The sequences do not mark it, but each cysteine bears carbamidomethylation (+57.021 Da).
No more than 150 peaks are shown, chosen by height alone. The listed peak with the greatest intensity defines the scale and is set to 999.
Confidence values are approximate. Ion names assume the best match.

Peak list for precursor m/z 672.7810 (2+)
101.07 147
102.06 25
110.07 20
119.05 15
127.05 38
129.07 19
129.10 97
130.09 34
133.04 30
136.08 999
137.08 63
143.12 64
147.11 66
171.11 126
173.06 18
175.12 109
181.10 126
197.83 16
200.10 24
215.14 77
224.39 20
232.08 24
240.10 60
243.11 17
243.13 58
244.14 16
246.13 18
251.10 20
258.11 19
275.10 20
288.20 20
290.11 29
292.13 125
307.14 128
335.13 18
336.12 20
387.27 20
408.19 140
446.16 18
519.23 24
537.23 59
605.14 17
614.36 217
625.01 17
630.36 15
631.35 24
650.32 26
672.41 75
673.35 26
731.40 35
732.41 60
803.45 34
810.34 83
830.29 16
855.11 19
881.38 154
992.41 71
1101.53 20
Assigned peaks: 101.07 imm. Q; 102.06 imm. E; 129.10 y_1-H2O; 130.09 y_1-NH3; 133.04 imm. C(cam); 136.08 imm. Y; 137.08 imm. Y isotope; 147.11 y_1; 173.06 b_2; 200.10 int(QA); 215.14 int(IE-CO); 232.08 int(AC); 243.13 int(IE); 244.14 int(IE) isotope; 290.11 y_2-NH3; 292.13 int(YQ); 307.14 y_2; 336.12 b_3; 408.19 y_3; 446.16 b_4-H2O; 519.23 y_4-H2O; 537.23 y_4; 650.32 y_5; 810.34 y_6; 881.38 y_7; 992.41 y_8-NH3
Call: GDYQACIETCK
Reliability: 99%
Runners-up: none found
Share of listed intensity explained: 66%
From protein: STI1 domain-containing protein (SMACR_01394, A0A8S8ZUE7)
Taxon: Sordaria macrospora
Neutral mass: 1343.547 Da
Stretches of unproven order: G1-D2

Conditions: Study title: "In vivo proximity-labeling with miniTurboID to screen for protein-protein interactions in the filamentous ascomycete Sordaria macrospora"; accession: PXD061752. The sample derives from Sordaria macrospora. Sample details: material: mycelium, biotin affinity-enriched proteins; medium: Biomalt maize medium. The proteins had been digested by trypsin. Spectra from Q Exactive HF. Where isotope peaks gave a fragment's charge, it was converted to its singly charged m/z.